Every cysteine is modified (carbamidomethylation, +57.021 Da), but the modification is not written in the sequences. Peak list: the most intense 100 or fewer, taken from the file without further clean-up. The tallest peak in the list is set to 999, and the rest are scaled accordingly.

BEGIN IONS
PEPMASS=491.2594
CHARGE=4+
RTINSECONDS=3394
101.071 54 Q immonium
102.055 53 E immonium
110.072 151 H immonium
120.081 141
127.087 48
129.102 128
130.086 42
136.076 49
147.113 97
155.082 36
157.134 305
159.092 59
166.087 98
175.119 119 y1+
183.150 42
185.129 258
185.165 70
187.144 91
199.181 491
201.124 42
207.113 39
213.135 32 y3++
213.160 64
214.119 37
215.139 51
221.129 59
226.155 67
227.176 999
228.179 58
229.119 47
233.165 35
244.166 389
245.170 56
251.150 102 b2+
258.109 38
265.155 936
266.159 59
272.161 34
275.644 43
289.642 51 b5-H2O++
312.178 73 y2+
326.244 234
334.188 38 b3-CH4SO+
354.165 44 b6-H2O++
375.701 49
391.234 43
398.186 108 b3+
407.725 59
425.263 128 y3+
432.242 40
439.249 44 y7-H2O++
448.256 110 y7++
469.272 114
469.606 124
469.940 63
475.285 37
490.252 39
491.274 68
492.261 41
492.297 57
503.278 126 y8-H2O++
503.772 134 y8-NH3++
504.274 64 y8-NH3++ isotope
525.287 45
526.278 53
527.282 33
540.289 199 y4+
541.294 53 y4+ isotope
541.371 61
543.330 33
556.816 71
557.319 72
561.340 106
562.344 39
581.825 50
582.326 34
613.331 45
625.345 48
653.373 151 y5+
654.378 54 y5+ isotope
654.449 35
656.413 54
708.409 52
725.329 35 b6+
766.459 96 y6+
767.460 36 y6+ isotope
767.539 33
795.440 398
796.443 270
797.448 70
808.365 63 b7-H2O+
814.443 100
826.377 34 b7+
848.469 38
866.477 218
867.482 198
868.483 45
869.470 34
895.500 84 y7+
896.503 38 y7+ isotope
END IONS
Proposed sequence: IHM[+15.9949]PTETLQELLDLHR
P(correct): 0.99
Competing matches: none
Modifications: oxidation on M3 | Theoretical neutral mass: 1961.0040 Da | Precursor mass error: +2.3 ppm | Share of listed intensity explained: 22% | Cleavages seen: 11 of 15 | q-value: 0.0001 | Neutral mass: 1961.008 Da | Order not fixed by the main ion series: I1-H2, P4-E6, L8-Q9
Likely co-fragmented peptide: IASFLGFPK, charge 2, m/z 490.28; its peaks: 147.113: y1+ | 185.129: b2+ | 244.166: y2+ | 272.161: b3+ | 391.234: y3+ | 561.340: y5+ | 708.409: y6+ | 795.440: y7+ | 866.477: y8+

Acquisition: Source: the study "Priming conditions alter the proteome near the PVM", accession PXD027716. The sample under study is from Mus musculus. The sample: strain: T. gondii ME49 expressing GFP and luciferase; material: bone marrow-derived dendritic cells; treatment: Toxoplasma gondii infection; time: 2 h post-infection. Digestion of the proteins employed trypsin. Mass spectrometer: Q Exactive HF. Fragmentation method: HCD.